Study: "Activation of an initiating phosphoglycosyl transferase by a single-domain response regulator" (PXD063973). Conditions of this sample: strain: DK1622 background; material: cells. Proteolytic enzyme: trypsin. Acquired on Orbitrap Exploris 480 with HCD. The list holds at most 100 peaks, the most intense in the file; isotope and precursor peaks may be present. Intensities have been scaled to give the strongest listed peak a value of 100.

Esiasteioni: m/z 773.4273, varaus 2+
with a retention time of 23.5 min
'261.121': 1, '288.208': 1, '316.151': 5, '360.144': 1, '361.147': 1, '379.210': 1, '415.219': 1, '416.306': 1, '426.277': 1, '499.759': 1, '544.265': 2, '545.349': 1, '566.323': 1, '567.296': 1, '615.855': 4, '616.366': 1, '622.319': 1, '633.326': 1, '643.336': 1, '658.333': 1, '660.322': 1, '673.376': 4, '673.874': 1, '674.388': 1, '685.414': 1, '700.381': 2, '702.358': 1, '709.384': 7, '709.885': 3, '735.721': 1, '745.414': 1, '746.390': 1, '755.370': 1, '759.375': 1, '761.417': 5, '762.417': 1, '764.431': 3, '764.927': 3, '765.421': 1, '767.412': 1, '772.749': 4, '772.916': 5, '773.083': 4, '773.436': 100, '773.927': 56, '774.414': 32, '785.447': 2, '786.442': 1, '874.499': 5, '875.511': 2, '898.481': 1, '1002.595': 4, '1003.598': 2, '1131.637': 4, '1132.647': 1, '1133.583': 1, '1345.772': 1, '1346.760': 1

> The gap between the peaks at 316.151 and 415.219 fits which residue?
That is a gap of 99.068, so it matches valine (V) (residue mass 99.068).

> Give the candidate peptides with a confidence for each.
* SLDVEKLSEELRK | 0.99

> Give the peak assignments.
y3 at 416.306, y4 at 545.349, y5 at 674.388, y6 at 761.417, y7 at 874.499, y8 at 1002.595, y9 at 1131.637, y9^2 at 566.323, y10^2 at 615.855, y11^2 at 673.376, b3 at 316.151, b4 at 415.219, b5 at 544.265, b7 at 785.447, b11^2 at 622.319, b12^2 at 700.381, precursor-H2O^2 at 764.431, y11^2 isotope at 673.874, y6 isotope at 762.417, precursor-H2O^2 isotope at 764.927, y8 isotope at 1003.598, y9 isotope at 1132.647

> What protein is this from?
DNA-directed RNA polymerase subunit beta' (rpoC, Q1D7U2), residues 192 to 204.

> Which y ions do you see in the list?
y3, y4, y5, y6, y7, y8, y9, y10 and y11.

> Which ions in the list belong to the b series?
b3, b4, b5, b7, b11 and b12.

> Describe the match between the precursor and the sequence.
Theoretical m/z 773.4278; mass error -0.6 ppm.